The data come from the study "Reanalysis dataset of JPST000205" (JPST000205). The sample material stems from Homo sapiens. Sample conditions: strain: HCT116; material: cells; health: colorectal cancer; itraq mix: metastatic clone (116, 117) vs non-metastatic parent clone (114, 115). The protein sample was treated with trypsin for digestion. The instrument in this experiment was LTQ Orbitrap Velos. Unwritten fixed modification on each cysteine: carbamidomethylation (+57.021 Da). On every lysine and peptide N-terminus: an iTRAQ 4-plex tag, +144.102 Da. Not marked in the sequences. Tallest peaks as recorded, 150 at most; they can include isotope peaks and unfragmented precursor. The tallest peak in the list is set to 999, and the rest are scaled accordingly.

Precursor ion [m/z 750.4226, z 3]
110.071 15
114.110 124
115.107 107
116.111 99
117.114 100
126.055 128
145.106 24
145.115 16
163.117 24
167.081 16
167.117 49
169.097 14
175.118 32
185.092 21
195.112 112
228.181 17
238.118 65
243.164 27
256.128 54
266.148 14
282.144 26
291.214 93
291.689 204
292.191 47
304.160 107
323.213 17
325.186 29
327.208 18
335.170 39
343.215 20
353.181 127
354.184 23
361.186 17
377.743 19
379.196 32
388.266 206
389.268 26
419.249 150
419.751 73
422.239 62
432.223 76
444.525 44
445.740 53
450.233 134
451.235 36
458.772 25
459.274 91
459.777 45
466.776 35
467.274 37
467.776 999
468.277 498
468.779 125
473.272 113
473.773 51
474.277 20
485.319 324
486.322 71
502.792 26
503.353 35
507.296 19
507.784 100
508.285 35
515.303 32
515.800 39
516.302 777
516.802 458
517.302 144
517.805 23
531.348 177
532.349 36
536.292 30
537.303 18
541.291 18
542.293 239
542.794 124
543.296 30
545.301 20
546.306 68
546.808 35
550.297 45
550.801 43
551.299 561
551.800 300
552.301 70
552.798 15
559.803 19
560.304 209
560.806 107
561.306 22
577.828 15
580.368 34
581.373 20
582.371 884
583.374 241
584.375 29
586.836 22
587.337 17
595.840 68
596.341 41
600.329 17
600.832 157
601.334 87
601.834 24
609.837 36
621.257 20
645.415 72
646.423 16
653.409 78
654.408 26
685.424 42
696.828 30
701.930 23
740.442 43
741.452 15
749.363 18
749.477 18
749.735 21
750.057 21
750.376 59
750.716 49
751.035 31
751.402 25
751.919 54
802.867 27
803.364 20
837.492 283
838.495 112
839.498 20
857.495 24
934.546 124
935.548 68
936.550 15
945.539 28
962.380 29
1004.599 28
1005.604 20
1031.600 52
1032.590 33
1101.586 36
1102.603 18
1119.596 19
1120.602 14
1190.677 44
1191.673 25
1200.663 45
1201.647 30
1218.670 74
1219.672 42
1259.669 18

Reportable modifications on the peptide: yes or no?
None.

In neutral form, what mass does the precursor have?
2248.246 Da, obtained as 3 × (m/z − 1.00728).

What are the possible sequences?
NKPGPYSSVPPPSAPPPK
Reliability: confident, 99%

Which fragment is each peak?
114.110: reporter ion, 115.107: reporter ion, 116.111: reporter ion, 117.114: reporter ion, 145.106: tag ion, 167.081: internal PS-H2O, 167.117: internal PP-CO, 169.097: internal AP, 185.092: internal PS, 195.112: internal PP, 238.118: internal PSA-H2O, 243.164: y3++, 256.128: internal PSA, 266.148: internal APP, 282.144: internal PPS, 291.214: y1+, 291.689: y4++, 292.191: y4++ M+1, 327.208: y5++, 343.215: b4++, 353.181: internal PPSA, 354.184: internal PPSA M+1, 379.196: internal PPPS, 388.266: y2+, 389.268: y2+ M+1, 419.249: y7++, 419.751: y7++ M+1, 450.233: internal PPPSA, 451.235: internal PPPSA M+1, 458.772: y8-H2O++, 467.776: y8++, 468.277: y8++ M+1, 468.779: y8++ M+2, 473.272: b6++, 473.773: b6++ M+1, 474.277: b6++ M+2, 485.319: y3+, 486.322: y3+ M+1, 503.353: a2+, 507.296: y9-H2O++, 507.784: b7-H2O++, 508.285: b7-H2O++ M+1, 516.302: y9++, 516.802: y9++ M+1, 517.302: y9++ M+2, 517.805: y9++ M+3, 531.348: b2+, 532.349: b2+ M+1, 541.291: y15+++, 551.299: b8-H2O++, 551.800: b8-H2O++ M+1, 552.301: b8-H2O++ M+2, 552.798: b8-H2O++ M+3, 560.304: b8++, 560.806: b8++ M+1, 561.306: b8++ M+2, 582.371: y4+, 583.374: y4+ M+1, 584.375: y4+ M+2, 600.832: b9-H2O++, 601.334: b9-H2O++ M+1, 601.834: b9-H2O++ M+2, 609.837: b9++, 653.409: y5+, 654.408: y5+ M+1, 685.424: b4+, 740.442: y6+, 741.452: y6+ M+1, 837.492: y7+, 838.495: y7+ M+1, 839.498: y7+ M+2, 934.546: y8+, 935.548: y8+ M+1, 936.550: y8+ M+2, 945.539: b6+, 1031.600: y9+, 1032.590: y9+ M+1, 1101.586: b8-H2O+, 1102.603: b8-H2O+ M+1, 1119.596: b8+, 1120.602: b8+ M+1, 1190.677: a9+, 1191.673: a9+ M+1, 1200.663: b9-H2O+, 1201.647: b9-NH3+, 1218.670: b9+, 1219.672: b9+ M+1